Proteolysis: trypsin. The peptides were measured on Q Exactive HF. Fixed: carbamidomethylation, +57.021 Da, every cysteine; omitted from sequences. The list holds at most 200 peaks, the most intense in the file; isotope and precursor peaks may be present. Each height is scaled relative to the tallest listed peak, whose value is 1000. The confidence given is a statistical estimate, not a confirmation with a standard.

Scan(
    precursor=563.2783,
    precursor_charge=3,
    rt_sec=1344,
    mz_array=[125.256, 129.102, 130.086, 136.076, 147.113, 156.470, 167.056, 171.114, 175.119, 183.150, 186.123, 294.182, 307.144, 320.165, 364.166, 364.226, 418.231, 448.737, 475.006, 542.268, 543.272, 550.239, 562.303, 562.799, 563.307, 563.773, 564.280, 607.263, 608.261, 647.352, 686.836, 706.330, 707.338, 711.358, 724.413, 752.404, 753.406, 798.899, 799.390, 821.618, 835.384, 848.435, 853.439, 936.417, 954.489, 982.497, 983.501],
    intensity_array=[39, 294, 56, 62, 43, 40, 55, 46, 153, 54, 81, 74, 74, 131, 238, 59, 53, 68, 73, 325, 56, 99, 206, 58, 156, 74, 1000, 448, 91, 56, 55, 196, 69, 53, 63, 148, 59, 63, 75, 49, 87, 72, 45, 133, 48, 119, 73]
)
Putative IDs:
1. QRDAAPLTEVGSQCR - 99%
Bonds covered: 7 of 14 | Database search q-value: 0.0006 | Order not fixed by the main ion series: Q1-A5, T8-E9, S12-C14
Assignments: 175.12 (y1), 320.17 (b6(2+)), 542.27 (b5), 543.27 (b5 M+1), 550.24 (y4), 607.26 (y5), 608.26 (y5 M+1), 706.33 (y6), 707.34 (y6 M+1), 724.41 (a7), 752.40 (b7), 753.41 (b7 M+1), 936.42 (y8), 982.50 (b9), 983.50 (b9 M+1)